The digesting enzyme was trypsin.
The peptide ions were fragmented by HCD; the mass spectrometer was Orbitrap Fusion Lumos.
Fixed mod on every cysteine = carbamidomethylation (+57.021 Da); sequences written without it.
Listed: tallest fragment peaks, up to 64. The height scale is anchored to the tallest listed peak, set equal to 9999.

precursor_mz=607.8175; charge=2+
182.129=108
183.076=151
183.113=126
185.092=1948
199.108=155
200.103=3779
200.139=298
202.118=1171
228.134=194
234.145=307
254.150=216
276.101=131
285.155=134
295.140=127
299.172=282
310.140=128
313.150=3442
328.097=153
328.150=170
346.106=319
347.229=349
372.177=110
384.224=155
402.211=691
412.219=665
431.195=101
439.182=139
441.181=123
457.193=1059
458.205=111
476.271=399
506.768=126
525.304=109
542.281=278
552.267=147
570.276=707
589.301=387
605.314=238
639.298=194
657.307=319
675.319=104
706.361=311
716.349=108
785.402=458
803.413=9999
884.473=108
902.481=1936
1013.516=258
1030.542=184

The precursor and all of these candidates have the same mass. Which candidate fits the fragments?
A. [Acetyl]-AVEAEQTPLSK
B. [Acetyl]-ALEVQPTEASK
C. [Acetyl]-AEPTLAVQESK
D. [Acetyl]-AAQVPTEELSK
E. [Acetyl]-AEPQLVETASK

Select D ([Acetyl]-AAQVPTEELSK).

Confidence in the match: 99%
Peak identities:
  185.092 b2
  199.108 int PT
  200.103 int AQ
  200.139 int QV-CO
  228.134 int QV
  234.145 y2
  285.155 a3
  295.140 b3-H2O
  299.172 int AQV
  310.140 int PTE-H2O
  313.150 b3
  328.150 int PTE
  347.229 y3
  372.177 int EEL
  384.224 a4
  402.211 y7²⁺
  412.219 b4
  457.193 int PTEE
  476.271 y4
  506.768 y9-H2O²⁺
  570.276 int PTEEL
  605.314 y5
  657.307 int PTEELS
  706.361 y6
  785.402 y7-H2O
  803.413 y7
  884.473 y8-H2O
  902.481 y8
  1013.516 y9-NH3
  1030.542 y9